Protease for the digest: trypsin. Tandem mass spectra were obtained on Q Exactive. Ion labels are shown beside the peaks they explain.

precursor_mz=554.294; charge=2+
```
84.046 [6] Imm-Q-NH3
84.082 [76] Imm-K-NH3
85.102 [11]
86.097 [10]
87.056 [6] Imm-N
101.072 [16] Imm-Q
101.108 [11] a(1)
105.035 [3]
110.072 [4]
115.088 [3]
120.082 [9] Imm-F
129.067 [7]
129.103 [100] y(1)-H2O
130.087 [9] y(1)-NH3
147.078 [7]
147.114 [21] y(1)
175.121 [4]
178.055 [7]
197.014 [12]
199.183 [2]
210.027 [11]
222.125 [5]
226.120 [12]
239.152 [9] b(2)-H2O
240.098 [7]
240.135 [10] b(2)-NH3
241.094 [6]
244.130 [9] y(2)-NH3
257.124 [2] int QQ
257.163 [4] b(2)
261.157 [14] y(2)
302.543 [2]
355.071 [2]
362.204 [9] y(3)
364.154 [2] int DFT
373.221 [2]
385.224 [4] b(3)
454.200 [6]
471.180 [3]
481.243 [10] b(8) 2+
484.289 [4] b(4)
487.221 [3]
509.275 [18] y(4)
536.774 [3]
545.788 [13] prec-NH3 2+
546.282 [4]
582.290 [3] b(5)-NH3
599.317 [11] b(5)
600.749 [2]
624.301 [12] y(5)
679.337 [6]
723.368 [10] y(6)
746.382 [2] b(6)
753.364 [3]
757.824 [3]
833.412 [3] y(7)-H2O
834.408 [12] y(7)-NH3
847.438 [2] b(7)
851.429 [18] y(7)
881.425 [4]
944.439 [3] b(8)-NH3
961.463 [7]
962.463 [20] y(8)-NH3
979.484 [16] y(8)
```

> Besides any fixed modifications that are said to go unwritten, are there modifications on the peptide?
No, none to report.

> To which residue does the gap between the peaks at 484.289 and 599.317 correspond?
Gap: 115.028 | Match: aspartate (D) | Residue mass: 115.027

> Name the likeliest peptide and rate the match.
KQQVDFTNK
Assignment confidence: almost certain, 99%

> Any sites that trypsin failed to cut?
After K1; 1 in total.